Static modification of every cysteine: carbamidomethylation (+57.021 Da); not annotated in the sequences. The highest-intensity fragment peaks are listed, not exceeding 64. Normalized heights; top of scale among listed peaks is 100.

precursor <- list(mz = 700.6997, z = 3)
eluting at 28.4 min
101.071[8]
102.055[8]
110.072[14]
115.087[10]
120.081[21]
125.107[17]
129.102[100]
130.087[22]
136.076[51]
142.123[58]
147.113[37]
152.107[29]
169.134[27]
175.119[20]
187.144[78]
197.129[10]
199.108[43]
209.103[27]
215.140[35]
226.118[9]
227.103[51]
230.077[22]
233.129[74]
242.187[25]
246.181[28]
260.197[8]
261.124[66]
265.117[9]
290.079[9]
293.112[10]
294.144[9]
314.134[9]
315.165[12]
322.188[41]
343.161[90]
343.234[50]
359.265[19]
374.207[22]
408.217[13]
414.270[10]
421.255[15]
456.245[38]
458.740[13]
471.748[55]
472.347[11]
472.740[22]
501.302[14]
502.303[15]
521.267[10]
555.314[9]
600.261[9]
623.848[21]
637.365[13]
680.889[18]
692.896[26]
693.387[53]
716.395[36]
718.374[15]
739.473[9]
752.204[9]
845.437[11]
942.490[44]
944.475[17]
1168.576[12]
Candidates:
- LTPYLKSEPEPESQSAPVK | 99%
Precursor error: -0.7 ppm
Bonds covered: 10 of 18
Residues the ladder does not order: L1-T2, P3-E8, P9-E10, S13-Q14
Annotation:
101.071[8] = imm(Q)
102.055[8] = imm(E)
110.072[14] = ?
115.087[10] = ?
120.081[21] = ?
125.107[17] = ?
129.102[100] = y(1)-H2O
130.087[22] = y(1)-NH3
136.076[51] = imm(Y)
142.123[58] = ?
147.113[37] = y(1)
152.107[29] = ?
169.134[27] = ?
175.119[20] = ?
187.144[78] = a(2)
197.129[10] = b(2)-H2O
199.108[43] = ?
209.103[27] = ?
215.140[35] = b(2)
226.118[9] = ?
227.103[51] = ?
230.077[22] = ?
233.129[74] = ?
242.187[25] = ?
246.181[28] = y(2)
260.197[8] = ?
261.124[66] = ?
265.117[9] = ?
290.079[9] = ?
293.112[10] = ?
294.144[9] = ?
314.134[9] = internal SEP
315.165[12] = ?
322.188[41] = ?
343.161[90] = ?
343.234[50] = y(3)
359.265[19] = ?
374.207[22] = internal PYL
408.217[13] = ?
414.270[10] = y(4)
421.255[15] = ?
456.245[38] = ?
458.740[13] = ?
471.748[55] = y(9) 2+
472.347[11] = ?
472.740[22] = ?
501.302[14] = y(5)
502.303[15] = internal PYLK
521.267[10] = ?
555.314[9] = ?
600.261[9] = internal PESQSA
623.848[21] = ?
637.365[13] = ?
680.889[18] = ?
692.896[26] = ?
693.387[53] = ?
716.395[36] = y(7)
718.374[15] = internal PYLKSE
739.473[9] = ?
752.204[9] = ?
845.437[11] = y(8)
942.490[44] = y(9)
944.475[17] = ?
1168.576[12] = y(11)

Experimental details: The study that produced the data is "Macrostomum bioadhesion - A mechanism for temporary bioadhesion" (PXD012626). In terms of species, the sample is from Macrostomum lignano. Sample conditions: strain: DV1. Cleavage enzyme: trypsin. Measured on Q Exactive (HCD).